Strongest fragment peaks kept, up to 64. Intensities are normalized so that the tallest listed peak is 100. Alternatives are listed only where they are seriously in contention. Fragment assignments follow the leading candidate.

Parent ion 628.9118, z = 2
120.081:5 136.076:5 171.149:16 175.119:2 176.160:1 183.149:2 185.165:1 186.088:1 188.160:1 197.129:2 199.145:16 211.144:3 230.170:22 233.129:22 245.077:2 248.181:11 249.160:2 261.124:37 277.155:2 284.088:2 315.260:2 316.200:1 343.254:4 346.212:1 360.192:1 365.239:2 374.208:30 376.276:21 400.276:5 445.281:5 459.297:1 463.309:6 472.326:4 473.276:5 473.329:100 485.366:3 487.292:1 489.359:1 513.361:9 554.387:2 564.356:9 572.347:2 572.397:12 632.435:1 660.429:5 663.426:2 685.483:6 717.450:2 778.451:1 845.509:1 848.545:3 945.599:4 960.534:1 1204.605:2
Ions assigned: y2 (473.329), internal PY (261.124), internal LPY (374.208), internal PY-28 (233.129), cleaved tag (230.170), y1 (376.276), a2 (171.149), b2 (199.145), y3 (572.397), y4 (685.483), imm Y (136.076), internal VLPY (473.276), y6 (945.599), y5 (848.545), internal LP (211.144), internal YL (277.155), internal YL-28 (249.160), internal VP (197.129), b5 (572.347), internal LP-28 (183.149), y3-18 (554.387), internal LPYL (487.292)
ID: VVLPYLVPK(tmt)
Reliability: 99%
Molecular formula: C60[13C]4H106N11[15N]O13
Calculated monoisotopic mass: 1255.8107 Da
Precursor error: -1.3 ppm
Explained intensity: 77%
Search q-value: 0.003
Source protein: Stalled ribosome sensor GCN1 (GCN1, Q92616)
Position in protein: 2075-2083
Species: Homo sapiens
Neutral mass: 1255.809 Da

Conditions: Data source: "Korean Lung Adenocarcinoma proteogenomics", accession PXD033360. The biological source of the sample is Homo sapiens. Enzymatic digestion was performed using trypsin. Mass spectrometer: Q Exactive. Fragmentation method: HCD.